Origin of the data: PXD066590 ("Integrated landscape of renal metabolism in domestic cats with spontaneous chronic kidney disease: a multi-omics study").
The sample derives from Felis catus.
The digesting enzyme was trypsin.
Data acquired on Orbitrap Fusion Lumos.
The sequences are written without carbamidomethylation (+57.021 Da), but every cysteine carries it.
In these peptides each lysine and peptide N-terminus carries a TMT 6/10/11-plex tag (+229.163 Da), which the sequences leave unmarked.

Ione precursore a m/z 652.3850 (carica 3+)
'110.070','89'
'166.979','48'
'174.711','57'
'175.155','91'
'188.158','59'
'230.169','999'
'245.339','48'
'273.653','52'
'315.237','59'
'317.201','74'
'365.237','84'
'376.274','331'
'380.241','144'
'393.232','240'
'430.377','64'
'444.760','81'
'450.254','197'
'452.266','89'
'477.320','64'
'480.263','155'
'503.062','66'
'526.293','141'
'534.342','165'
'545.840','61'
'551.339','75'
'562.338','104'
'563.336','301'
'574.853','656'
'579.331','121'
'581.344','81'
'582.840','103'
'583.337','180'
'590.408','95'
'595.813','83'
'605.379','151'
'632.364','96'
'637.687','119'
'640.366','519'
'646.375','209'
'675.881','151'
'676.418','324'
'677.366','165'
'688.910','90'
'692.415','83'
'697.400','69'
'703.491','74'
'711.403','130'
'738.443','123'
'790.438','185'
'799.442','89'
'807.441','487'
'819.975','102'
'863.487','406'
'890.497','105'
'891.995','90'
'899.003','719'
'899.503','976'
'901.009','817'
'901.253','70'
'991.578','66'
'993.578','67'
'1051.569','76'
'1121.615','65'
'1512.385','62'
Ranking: {"SYVLDKDAASAK": "99%"}
Explained intensity: 45%; Cleavages seen: 9 of 11; Source protein: PROP1-like PPR domain-containing protein (LRPPRC, A0ABI7XU63); Residues: 1337-1348; Order taken from the database: K6-D7, S10-A11
Peak identities:
230.169: whole tag
317.201: b1
376.274: y1
452.266: a2
480.263: b2
534.342: y3
551.339: a3
574.853: y7++
579.331: b3
605.379: y4
632.364: y8++
640.366: b7++
646.375: prec-H2O+++
675.881: b8++
676.418: y5
688.910: y9++
692.415: b4
711.403: b9++
738.443: y10++
790.438: b11++
807.441: b5
819.975: y11++